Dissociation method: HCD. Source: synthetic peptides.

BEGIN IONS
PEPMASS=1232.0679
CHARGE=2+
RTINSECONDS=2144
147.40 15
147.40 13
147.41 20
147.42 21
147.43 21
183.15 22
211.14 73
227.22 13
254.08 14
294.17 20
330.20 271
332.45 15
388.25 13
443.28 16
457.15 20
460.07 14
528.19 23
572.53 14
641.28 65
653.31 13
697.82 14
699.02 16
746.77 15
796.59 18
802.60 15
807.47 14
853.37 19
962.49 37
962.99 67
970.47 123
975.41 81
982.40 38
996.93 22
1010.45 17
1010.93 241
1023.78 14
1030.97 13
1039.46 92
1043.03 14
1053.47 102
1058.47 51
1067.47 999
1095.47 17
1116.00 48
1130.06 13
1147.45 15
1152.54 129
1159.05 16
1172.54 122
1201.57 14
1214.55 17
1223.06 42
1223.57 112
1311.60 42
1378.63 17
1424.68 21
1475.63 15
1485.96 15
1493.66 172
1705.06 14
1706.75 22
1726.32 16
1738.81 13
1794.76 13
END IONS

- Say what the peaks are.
  183.15  internal LP-CO
211.14  internal LP
294.17  b2
330.20  y3
443.28  y4
457.15  internal EDPD
528.19  internal PDEDA
641.28  internal PDEDAI
853.37  b17++
970.47  y9
975.41  b19++
1010.93  b20++
1039.46  b11
1058.47  b21-H2O++
1067.47  b21++
1116.00  b22++
1152.54  b12
1172.54  b23++
1214.55  y11
1223.06  precursor-H2O++
1223.57  precursor-NH3++
1311.60  y12
1378.63  b14
1424.68  y13
1493.66  b15

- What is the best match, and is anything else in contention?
  HRATGEGGASDLPEDPDEDAIPIT (prob. 99%)